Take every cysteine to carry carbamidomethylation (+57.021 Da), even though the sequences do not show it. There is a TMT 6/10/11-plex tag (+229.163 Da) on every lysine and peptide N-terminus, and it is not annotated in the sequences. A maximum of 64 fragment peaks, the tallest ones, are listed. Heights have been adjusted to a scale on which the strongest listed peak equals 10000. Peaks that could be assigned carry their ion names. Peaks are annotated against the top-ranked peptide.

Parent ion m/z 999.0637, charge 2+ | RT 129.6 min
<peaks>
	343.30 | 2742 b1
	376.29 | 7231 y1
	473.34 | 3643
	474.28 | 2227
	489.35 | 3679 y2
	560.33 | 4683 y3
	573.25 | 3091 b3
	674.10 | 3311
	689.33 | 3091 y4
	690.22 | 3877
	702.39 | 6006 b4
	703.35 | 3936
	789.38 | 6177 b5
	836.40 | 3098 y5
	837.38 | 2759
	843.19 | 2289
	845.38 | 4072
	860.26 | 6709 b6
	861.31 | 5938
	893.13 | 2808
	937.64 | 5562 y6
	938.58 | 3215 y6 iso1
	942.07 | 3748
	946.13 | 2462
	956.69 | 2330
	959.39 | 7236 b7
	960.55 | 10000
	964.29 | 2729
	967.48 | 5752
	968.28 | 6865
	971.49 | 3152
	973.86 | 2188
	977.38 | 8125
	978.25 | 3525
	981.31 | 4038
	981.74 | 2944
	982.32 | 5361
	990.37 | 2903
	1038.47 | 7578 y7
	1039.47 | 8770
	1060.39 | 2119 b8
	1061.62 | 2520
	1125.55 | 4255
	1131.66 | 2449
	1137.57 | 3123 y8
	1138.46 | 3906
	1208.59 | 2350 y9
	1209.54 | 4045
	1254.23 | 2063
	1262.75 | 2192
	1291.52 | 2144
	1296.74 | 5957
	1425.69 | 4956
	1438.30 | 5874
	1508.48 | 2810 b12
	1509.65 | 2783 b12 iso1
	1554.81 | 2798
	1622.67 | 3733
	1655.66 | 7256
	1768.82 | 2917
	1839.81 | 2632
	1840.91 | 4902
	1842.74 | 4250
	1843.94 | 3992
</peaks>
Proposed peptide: ITEESAVTTFEALK
ID confidence: 99%
Other candidates: none
Modified residues: only the fixed ones; Molecular formula: C84[13C]8H151N17[15N]2O29; Monoisotopic mass: 1996.1134 Da; Matched intensity: 31%; Taxon: Mus musculus

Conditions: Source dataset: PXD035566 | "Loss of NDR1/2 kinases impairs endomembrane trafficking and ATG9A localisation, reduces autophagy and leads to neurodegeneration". The material is from Mus musculus. Recorded for this sample: strain: C57BL/6J background; material: hippocampus; time: postnatal day 20; extract: total proteome (phospho-enrichment flow-through), high-pH reversed-phase fraction; tmt mix: 5 control and 5 Ndr1/2 double knockout hippocampi; fraction: high-pH fraction 4. The peptides come from proteins digested with trypsin. Acquisition details: instrument Orbitrap Eclipse, fragmentation CID. Fragment masses are of low resolution, good to about 0.5 m/z.